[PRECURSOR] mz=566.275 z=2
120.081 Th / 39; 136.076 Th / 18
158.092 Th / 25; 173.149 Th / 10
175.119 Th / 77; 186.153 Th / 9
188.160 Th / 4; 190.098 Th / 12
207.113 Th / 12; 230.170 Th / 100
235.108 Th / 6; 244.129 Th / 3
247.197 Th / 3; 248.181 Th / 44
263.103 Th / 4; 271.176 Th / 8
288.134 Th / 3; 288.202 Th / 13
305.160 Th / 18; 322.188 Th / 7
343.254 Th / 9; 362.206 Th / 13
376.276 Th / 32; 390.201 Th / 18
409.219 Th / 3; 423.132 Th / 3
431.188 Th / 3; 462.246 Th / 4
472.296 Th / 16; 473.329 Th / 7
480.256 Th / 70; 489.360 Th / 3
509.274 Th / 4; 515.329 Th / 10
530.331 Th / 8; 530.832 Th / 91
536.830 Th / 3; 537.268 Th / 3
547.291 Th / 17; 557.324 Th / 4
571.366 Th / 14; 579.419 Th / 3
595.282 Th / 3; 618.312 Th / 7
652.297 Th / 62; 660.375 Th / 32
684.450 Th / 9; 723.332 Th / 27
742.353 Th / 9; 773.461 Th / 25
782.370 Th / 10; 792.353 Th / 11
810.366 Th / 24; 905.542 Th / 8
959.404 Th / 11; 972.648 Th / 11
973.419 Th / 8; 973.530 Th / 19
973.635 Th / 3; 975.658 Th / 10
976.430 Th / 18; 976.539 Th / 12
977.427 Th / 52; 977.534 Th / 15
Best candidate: [TMT6plex]-C[Carbamidomethyl]FDASFR
Assignment confidence: 0.99
Modifications: a TMT 6/10/11-plex tag on the N-terminus and carbamidomethylation on C1; Chemical formula: C47[13C]4H75N12[15N]O14S; Explained intensity: 46%; Measured neutral mass: 1130.535 Da; Order not shown by the fragments: none
Peak labels: 120.081 = imm(F) | 158.092 = y1-NH3 | 175.119 = y1 | 230.170 = whole tag | 305.160 = y2-NH3 | 322.188 = y2 | 362.206 = a1 | 390.201 = b1 | 409.219 = y3 | 462.246 = y4-H2O | 480.256 = y4 | 509.274 = a2 | 537.268 = b2 | 595.282 = y5 | 652.297 = b3 | 723.332 = b4 | 742.353 = y6 | 782.370 = a5 | 792.353 = b5-H2O | 810.366 = b5

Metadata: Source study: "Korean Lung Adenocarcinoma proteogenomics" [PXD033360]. Sample from Homo sapiens. Protease used: trypsin. MS2 spectra: HCD, acquired on Q Exactive.